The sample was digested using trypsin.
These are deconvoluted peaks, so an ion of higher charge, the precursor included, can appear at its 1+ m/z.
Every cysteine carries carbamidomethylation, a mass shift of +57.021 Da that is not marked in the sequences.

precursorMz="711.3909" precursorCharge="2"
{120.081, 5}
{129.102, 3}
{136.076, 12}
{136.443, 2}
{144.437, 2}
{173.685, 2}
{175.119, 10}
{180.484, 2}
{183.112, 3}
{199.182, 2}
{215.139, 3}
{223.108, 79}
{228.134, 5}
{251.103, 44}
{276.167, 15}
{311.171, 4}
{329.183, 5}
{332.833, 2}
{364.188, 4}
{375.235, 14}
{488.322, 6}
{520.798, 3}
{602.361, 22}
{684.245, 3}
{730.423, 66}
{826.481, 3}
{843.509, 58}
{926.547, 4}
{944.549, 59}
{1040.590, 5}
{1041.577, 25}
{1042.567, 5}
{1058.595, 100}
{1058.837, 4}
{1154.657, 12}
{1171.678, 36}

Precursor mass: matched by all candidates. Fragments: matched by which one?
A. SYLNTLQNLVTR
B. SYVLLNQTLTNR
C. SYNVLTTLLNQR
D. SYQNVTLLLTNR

Option A. Looking at matched b and y ions, we get 12 for A, 3 for B, 3 for C and 3 for D.

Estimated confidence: near certain
Peak assignments: y9 at 1058.595, a2 at 223.108, y6 at 730.423, y8 at 944.549, y7 at 843.509, b2 at 251.103, y10 at 1171.678, y9-17 at 1041.577, y5 at 602.361, y2 at 276.167, y3 at 375.235, y10-17 at 1154.657, Y immonium at 136.076, y1 at 175.119, y4 at 488.322, int. LN at 228.134, y9-18 at 1040.590, int. LNT at 329.183, y8-18 at 926.547, b3 at 364.188, int. LNT-18 at 311.171, y9-18^2 at 520.798, y7-17 at 826.481, int. TL at 215.139